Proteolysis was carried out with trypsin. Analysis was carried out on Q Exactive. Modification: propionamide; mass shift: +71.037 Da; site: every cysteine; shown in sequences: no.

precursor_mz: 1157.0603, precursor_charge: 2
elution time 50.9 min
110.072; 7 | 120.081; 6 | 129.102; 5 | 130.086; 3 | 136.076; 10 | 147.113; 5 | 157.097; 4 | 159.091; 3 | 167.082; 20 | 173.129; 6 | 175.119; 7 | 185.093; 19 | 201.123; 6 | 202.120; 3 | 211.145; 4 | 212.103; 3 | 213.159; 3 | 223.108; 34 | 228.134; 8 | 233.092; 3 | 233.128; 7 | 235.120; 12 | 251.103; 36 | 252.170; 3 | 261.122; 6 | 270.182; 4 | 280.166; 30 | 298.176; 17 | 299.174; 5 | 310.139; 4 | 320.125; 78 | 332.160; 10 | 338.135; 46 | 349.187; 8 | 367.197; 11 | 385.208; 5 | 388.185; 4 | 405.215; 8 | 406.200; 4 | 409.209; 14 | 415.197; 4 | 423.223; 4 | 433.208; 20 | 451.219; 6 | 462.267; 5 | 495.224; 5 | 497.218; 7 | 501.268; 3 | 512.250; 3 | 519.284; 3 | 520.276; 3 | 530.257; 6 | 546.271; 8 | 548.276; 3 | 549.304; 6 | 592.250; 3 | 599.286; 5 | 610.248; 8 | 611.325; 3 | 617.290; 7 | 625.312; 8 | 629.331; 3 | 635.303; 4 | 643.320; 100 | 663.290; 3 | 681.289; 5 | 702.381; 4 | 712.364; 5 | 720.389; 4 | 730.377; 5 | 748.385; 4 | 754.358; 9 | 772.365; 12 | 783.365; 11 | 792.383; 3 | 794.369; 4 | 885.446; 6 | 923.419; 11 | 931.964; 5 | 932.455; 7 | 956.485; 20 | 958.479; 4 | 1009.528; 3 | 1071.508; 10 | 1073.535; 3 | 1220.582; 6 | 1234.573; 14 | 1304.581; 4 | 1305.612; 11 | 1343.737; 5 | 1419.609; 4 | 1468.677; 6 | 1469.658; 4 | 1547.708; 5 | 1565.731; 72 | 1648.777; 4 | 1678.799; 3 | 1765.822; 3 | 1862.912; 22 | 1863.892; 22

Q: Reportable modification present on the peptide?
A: The answer is no.

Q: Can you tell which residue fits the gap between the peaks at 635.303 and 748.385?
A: With a residue mass of 113.084, leucine or isoleucine (L/I) matches the gap of 113.082.

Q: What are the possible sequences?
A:
1) SYSLPSLPYAYDALEPHFDK: 0.99

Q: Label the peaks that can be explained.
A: 147.113 is y1 | 409.209 is y3 | 546.271 is y4 | 643.320 is y5 | 772.365 is y6 | 885.446 is y7 | 956.485 is y8 | 1071.508 is y9 | 1234.573 is y10 | 1305.612 is y11 | 1468.677 is y12 | 1565.731 is y13 | 783.365 is y13²⁺ | 1678.799 is y14 | 1862.912 is y16 | 251.103 is b2 | 338.135 is b3 | 451.219 is b4 | 548.276 is b5 | 635.303 is b6 | 748.385 is b7 | 129.102 is y1-H2O | 130.086 is y1-NH3 | 625.312 is y5-H2O | 754.358 is y6-H2O | 1547.708 is y13-H2O | 233.092 is b2-H2O | 320.125 is b3-H2O | 433.208 is b4-H2O | 530.257 is b5-H2O | 617.290 is b6-H2O | 730.377 is b7-H2O | 223.108 is a2 | 310.139 is a3 | 423.223 is a4 | 520.276 is a5 | 720.389 is a7 | 157.097 is PS-CO internal | 167.082 is PS-H2O internal | 173.129 is SL-CO internal | 185.093 is PS internal | 201.123 is SL internal | 211.145 is LP internal | 233.128 is PY-CO internal | 235.120 is PH internal | 261.122 is PY internal | 280.166 is SLP-H2O internal | 298.176 is SLP internal | 332.160 is PYA internal | 385.208 is SLPS internal | 495.224 is PYAY internal | 497.218 is PHFD internal | 610.248 is PYAYD internal | 629.331 is PSLPYA internal | 681.289 is PYAYDA internal | 110.072 is imm H | 120.081 is imm F | 136.076 is imm Y

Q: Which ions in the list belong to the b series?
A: b2, b3, b4, b5, b6 and b7.

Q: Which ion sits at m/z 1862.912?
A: m/z 1862.912 is y16: the last 16 residues (PSLPYAYDALEPHFDK), charge 1+.

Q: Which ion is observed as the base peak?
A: At m/z 643.320: y5, corresponding to the last 5 residues (PHFDK), charge 1+.